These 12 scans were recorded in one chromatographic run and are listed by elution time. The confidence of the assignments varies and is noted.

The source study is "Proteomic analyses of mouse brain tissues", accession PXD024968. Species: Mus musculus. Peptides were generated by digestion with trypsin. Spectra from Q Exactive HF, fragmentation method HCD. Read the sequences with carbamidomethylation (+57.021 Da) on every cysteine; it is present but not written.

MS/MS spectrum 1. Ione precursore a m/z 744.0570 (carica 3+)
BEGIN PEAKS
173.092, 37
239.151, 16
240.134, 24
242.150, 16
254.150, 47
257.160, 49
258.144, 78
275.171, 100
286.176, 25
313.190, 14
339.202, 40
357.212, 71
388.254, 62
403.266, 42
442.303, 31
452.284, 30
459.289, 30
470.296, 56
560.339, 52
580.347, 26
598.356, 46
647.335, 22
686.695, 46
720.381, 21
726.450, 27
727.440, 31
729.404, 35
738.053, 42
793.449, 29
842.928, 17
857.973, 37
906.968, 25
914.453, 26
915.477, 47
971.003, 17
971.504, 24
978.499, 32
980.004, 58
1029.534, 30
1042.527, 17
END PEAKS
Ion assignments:
286.176 → b3
842.928 → y14++
915.477 → b17-NH3++
971.504 → y8
Candidate sequences: {"AITVASQTNCPLYVTKVM(ox)SK at M+3": "less likely, 25%", "AVTSLCESELHPKLNYLAGK": "less likely, 15%"}
The fragments do not clearly separate these candidates.

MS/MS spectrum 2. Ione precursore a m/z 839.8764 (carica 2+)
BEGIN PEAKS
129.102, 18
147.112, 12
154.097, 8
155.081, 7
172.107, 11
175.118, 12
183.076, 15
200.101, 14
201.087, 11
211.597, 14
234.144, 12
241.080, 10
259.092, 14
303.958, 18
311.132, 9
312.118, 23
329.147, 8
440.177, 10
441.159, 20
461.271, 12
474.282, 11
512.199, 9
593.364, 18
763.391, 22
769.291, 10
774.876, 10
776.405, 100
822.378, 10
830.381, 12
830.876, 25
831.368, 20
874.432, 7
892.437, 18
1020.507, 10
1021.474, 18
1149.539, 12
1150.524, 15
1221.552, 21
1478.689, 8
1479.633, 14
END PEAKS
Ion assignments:
129.102 → y1-H2O
147.112 → y1
172.107 → a2
183.076 → b2-NH3
200.101 → b2
201.087 → int(AE)
234.144 → y2
241.080 → int(EE-H2O)
259.092 → int(EE)
311.132 → b3-H2O
312.118 → b3-NH3
329.147 → b3
440.177 → b4-H2O
441.159 → b4-NH3
461.271 → y4
512.199 → b5-NH3
763.391 → y7
769.291 → b7-H2O
830.876 → prec-H2O++
831.368 → prec-NH3++
874.432 → y8-H2O
892.437 → y8
1021.474 → y9
1150.524 → y10
1221.552 → y11
1479.633 → y13
Candidate sequences: {"QAEEAEEQ(deam)SNTNLSK": "highly likely, 95%"}
Modified residues: deamidation on Q8; Source protein: Myosin-2 (Myh2, G3UW82); Residues: 1888-1902; Order not fixed by the main ion series: Q1-A2, S9-T11, N12-L13

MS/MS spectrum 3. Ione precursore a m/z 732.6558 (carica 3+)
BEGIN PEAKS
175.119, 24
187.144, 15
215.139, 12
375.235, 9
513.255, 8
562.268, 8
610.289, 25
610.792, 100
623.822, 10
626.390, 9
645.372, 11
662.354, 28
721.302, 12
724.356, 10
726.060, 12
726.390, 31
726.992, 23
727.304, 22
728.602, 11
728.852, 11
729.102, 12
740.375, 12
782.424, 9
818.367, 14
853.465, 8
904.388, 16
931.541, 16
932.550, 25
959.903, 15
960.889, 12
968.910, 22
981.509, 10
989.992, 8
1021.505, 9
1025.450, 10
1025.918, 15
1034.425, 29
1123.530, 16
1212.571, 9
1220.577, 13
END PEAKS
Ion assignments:
175.119 → y1
513.255 → y4
740.375 → y6
818.367 → y13++
904.388 → y15++
959.903 → y16-H2O++
968.910 → y16++
981.509 → y8
1025.918 → y17-NH3++
1034.425 → y17++
Candidate sequences: {"KMEGDLNEMEIQLNHSNR plus a potassium ion in place of a proton (+37.956 Da), site not determined": "about even, 40%"}

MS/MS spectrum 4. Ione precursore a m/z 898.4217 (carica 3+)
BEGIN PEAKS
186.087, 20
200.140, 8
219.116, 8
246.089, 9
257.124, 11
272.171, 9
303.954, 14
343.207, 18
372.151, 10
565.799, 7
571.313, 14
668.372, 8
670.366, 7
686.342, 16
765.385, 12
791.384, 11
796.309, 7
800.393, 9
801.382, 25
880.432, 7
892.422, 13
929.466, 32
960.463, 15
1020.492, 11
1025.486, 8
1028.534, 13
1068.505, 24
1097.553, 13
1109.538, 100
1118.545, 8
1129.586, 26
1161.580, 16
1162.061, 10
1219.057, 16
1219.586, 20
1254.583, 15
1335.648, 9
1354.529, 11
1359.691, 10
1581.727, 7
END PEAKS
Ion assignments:
186.087 → b2
257.124 → b3
272.171 → y2
343.207 → y3
372.151 → b4
571.313 → y5
670.366 → y12++
686.342 → y6
801.382 → y7
892.422 → prec-H2O+++
929.466 → y8
960.463 → y18++
1028.534 → y9
1068.505 → y20++
1109.538 → y21-NH3++
1129.586 → y10
1219.057 → y23++
1254.583 → y24++
1354.529 → b14
Candidate sequences: {"NAADSVSEPSESTGPITVKDDVEAPR with a sodium ion in place of a proton (+21.982 Da); the site is not settled": "highly likely, 90%"}
Source protein: Titin (Ttn, A2ASS6); Residues: 27552-27577

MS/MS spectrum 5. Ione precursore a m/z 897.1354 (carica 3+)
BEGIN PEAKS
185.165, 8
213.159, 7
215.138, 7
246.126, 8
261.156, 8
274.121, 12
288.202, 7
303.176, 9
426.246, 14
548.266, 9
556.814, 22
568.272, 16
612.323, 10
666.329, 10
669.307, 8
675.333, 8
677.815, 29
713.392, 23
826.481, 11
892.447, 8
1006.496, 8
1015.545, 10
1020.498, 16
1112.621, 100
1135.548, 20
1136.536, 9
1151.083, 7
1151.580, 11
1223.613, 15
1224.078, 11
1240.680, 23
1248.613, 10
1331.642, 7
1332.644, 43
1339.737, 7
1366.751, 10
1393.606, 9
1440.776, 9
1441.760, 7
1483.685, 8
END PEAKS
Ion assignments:
185.165 → int(VL-CO)
213.159 → int(VL)
215.138 → int(IT)
288.202 → y2
556.814 → y10++
568.272 → b10++
612.323 → y11-NH3++
666.329 → b12-H2O++
675.333 → b12++
892.447 → b8
1006.496 → b9
1112.621 → y10
1135.548 → b10
1240.680 → y11
1248.613 → b11
1331.642 → b12-H2O
1332.644 → b12-NH3
1339.737 → y12
1440.776 → y13
Candidate sequences: {"TPLHSNELNEITVQPGGYHVLTLR at M+1": "more likely than not, 80%"}

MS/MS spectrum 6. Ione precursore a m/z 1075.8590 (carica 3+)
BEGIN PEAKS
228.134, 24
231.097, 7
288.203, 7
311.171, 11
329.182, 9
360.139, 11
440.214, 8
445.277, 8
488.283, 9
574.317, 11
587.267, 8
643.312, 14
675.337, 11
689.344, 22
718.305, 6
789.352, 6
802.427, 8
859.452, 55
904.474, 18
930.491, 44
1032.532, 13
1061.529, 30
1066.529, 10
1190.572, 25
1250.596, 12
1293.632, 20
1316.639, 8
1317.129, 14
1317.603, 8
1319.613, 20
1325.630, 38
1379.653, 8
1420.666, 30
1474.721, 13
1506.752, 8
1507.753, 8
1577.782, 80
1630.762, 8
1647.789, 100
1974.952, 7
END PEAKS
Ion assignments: no ion series assigned
Candidate sequences: not identified

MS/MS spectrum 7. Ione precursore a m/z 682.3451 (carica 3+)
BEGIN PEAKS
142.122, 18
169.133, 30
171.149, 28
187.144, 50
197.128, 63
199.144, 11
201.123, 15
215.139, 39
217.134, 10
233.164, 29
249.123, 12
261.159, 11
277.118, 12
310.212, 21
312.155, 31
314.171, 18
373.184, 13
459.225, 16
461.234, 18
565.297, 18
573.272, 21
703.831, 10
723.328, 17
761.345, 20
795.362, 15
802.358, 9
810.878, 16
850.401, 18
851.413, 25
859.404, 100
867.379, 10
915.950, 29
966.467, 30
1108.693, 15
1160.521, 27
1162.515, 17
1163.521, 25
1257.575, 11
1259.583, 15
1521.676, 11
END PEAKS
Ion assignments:
187.144 → a2
197.128 → b2-H2O
201.123 → y2-NH3
215.139 → b2
310.212 → b3-H2O
312.155 → int(PVD)
459.225 → int(PVDF)
461.234 → y4
573.272 → y15+++
703.831 → y12++
723.328 → y6
761.345 → y13++
802.358 → y14-NH3++
810.878 → y14++
850.401 → y15-H2O++
851.413 → y7
859.404 → y15++
915.950 → y16++
966.467 → y17++
1160.521 → y10
1259.583 → y11
1521.676 → y13
Candidate sequences: {"ITLPVDFVTADKFDENAK with a sodium ion in place of a proton (+21.982 Da); the site is not settled": "highly likely, 90%"}
Source protein: Phosphoglycerate kinase 1 (Pgk1, P09411); Residues: 280-297

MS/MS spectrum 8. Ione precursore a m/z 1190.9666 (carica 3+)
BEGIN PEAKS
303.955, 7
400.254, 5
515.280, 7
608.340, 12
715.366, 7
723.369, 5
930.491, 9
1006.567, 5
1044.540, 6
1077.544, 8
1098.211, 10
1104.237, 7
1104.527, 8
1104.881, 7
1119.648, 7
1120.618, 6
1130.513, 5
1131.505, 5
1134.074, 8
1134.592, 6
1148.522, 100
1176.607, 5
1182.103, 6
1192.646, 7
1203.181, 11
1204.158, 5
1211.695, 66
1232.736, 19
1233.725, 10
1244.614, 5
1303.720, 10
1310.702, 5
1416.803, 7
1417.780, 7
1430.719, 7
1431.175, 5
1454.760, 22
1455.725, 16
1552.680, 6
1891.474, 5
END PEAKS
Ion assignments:
400.254 → b4
515.280 → b5
608.340 → y5
715.366 → b7
723.369 → y6
1077.544 → b20++
1130.513 → b11-H2O
1131.505 → b11-NH3
1134.074 → b21++
1148.522 → b11
1182.103 → b22-NH3++
1203.181 → y21-NH3++
1211.695 → y21++
1303.720 → y11
1416.803 → y12
Candidate sequences: {"KATVDAEGNFDPRPVETLNVIIPEKLDSFINK at M+1": "highly likely, 90%"}
Modified residues: none; Source protein: Ryanodine receptor 1 (Ryr1, E9PZQ0); Residues: 2727-2758; Order not fixed by the main ion series: K1-V4, A6-E7, G8-D11, P12-V20, I22-L26, S28-K32

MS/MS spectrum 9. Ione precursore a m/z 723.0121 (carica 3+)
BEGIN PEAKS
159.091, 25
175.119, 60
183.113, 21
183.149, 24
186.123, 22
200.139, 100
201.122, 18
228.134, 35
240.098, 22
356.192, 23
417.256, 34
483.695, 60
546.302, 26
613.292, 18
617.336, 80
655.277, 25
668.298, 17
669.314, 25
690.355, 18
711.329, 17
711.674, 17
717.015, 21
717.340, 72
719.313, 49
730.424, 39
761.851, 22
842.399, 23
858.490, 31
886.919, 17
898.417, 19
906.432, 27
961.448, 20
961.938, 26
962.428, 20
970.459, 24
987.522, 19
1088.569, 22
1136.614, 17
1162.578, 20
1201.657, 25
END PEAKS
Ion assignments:
175.119 → y1
183.113 → int(IS-H2O)
186.123 → int(GK)
200.139 → a2
201.122 → int(IS)
228.134 → b2
356.192 → b3
417.256 → y4
546.302 → y5
613.292 → b5
617.336 → y6
669.314 → y12-NH3++
717.015 → prec-H2O+++
717.340 → prec-NH3+++
730.424 → y7
842.399 → y15++
858.490 → y8
906.432 → y16++
961.448 → y17-H2O++
961.938 → y17-NH3++
970.459 → y17++
987.522 → y9
1088.569 → y10
1201.657 → y11
Candidate sequences: {"NLQQEISDLTEQIAEGGKR with a calcium ion in place of two protons (+37.947 Da); the site is not settled": "highly likely, 90%"}

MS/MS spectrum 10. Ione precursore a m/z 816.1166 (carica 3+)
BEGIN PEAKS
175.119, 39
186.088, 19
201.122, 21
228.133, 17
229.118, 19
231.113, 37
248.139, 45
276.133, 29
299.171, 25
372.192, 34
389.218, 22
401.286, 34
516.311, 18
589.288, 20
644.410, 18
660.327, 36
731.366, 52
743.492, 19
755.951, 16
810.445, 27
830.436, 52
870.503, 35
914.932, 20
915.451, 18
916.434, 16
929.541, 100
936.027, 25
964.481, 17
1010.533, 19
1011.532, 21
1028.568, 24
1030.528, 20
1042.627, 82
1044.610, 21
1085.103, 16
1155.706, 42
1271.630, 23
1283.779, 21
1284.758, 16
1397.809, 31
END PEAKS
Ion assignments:
175.119 → y1
186.088 → int(GQ)
201.122 → int(EV-CO)
228.133 → int(LN)
229.118 → int(EV)
248.139 → a2
276.133 → b2
299.171 → int(LGQ)
372.192 → b3-NH3
389.218 → b3
401.286 → y3
516.311 → y4
644.410 → y5
755.951 → y13++
870.503 → y15++
916.434 → b8-H2O
929.541 → y8
936.027 → y16++
1028.568 → y18++
1042.627 → y9
1085.103 → y19++
1155.706 → y10
1271.630 → b11-H2O
1283.779 → y11
1397.809 → y12
Candidate sequences: {"QFLGQMTQLNQLLGEVKDLLR at M+2": "almost certain, 99%"}
Modified residues: none; Source protein: Thrombospondin-4 (Thbs4, Q9Z1T2); Residues: 224-244; Order not fixed by the main ion series: Q1-F2, G4-Q5, T7-Q8, G14-V16

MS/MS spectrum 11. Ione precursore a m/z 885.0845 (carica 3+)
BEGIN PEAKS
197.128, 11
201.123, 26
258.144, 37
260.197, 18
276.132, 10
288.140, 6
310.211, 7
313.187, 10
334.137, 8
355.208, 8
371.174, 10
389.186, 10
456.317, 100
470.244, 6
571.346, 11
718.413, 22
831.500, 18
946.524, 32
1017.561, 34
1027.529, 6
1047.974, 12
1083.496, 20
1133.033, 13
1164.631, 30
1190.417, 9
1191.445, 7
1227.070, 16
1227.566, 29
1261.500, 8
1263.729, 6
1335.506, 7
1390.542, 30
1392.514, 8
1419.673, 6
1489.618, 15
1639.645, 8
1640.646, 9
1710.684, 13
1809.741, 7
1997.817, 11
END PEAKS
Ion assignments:
197.128 → int(PV)
201.123 → b2
258.144 → b3
260.197 → y2
310.211 → int(PVI)
334.137 → int(FAD)
371.174 → b4-H2O
389.186 → b4
456.317 → y4
470.244 → b5-H2O
571.346 → y5
718.413 → y6
831.500 → y7
946.524 → y8
1017.561 → y9
1047.974 → y18++
1083.496 → y19++
1133.033 → y20++
1164.631 → y10
1227.070 → y22++
1227.566 → y22++ 13C
1261.500 → b12
1390.542 → b13
1489.618 → b14
Candidate sequences: {"TVGMVAGDEESYEVFADLFDPVIK, carrying a sodium ion in place of a proton (+21.982 Da) at an undetermined site": "highly likely, 90%"}
Source protein: Creatine kinase S-type, mitochondrial (Ckmt2, Q6P8J7); Residues: 105-128

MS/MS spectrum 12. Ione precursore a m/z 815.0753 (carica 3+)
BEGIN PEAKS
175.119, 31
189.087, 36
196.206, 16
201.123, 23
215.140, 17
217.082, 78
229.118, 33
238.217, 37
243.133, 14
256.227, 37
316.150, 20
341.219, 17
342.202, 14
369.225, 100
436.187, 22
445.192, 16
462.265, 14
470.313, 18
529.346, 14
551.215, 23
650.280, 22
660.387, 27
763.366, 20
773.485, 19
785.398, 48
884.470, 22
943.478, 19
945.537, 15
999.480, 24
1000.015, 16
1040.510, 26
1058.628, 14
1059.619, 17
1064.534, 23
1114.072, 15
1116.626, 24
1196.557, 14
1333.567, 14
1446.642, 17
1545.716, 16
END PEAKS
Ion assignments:
189.087 → a2
201.123 → int(EV-CO)
215.140 → int(EL-CO)
217.082 → b2
229.118 → int(EV)
243.133 → int(EL)
316.150 → b3
341.219 → int(LVQ)
342.202 → int(VEL)
436.187 → y3
445.192 → b4
551.215 → y4
650.280 → y5
763.366 → y6
785.398 → b7
943.478 → y16++
1000.015 → y17++
1064.534 → y18++
1114.072 → y19++
1196.557 → y10
1333.567 → y11
1446.642 → y12
1545.716 → y13
Candidate sequences: {"SEVELVQIVIDGVNYLVDCEK plus a sodium ion in place of a proton (+21.982 Da), site not determined": "highly likely, 90%"}
Source protein: Creatine kinase S-type, mitochondrial (Ckmt2, Q6P8J7); Residues: 379-399